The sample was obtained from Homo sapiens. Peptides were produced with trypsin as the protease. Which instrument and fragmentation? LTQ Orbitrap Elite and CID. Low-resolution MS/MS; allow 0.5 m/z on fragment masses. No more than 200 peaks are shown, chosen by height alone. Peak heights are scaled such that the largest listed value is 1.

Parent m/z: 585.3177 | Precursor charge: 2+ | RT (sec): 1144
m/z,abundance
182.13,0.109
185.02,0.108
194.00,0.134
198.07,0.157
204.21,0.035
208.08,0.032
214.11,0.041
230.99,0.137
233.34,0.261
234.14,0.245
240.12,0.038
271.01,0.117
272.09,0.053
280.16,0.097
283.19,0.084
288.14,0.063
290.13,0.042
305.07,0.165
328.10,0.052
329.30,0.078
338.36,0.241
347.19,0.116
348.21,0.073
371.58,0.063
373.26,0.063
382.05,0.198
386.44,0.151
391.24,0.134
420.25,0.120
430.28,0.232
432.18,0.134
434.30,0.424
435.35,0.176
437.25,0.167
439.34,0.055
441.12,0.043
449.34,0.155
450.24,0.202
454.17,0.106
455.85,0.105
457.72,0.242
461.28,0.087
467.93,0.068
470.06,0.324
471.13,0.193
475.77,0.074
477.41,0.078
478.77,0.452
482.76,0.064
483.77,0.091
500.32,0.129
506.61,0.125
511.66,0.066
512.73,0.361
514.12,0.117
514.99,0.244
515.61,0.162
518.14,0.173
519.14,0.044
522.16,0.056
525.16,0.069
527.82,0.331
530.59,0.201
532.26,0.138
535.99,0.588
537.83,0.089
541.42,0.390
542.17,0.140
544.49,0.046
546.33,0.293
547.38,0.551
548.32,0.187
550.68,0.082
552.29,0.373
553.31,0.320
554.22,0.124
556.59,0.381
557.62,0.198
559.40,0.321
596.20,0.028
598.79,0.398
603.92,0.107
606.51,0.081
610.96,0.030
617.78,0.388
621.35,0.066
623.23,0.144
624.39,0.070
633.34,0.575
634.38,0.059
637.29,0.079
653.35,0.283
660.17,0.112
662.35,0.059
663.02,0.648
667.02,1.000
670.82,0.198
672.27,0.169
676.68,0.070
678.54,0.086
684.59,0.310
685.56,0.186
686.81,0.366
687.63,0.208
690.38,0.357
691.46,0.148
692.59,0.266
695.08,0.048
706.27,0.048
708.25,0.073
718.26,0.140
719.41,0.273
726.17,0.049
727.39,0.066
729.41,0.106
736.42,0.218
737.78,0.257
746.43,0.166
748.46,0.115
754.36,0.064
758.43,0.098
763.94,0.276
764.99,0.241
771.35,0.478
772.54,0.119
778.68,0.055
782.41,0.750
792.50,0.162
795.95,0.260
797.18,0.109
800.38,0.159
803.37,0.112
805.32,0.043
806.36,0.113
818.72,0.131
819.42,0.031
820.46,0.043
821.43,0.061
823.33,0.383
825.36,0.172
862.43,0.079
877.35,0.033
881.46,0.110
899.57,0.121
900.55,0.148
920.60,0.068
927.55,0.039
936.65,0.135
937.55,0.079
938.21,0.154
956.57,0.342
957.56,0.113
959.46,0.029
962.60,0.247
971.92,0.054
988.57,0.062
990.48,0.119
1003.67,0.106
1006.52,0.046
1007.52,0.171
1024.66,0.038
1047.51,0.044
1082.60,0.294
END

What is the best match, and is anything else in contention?
VNGQSHISLSK, secure, 99%

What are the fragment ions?
535.99: y_10(2+), 547.38: y_5, 771.35: y_7, 478.77: y_9(2+), 434.30: y_4, 823.33: b_8, 956.57: y_9, 684.59: y_6, 719.41: b_7-NH3, 736.42: b_7, 548.32: y_5+i, 623.23: b_6, 936.65: b_9, 899.57: y_8, 772.54: y_7+i, 271.01: b_3, 347.19: y_3, 957.56: y_9+i, 937.55: b_9+i, 329.30: y_3-H2O, 624.39: b_6+i, 1006.52: b_10-NH3, 214.11: b_2

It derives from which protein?
Complement C4-A (C4A, P0C0L4), residues 306 to 316; number of other genes with the same peptide: 1.

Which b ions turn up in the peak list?
b2, b3, b6, b7, b8 and b9.

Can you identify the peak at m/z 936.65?
m/z 936.65, ion b_9, the first 9 residues (VNGQSHISL), charge 1+.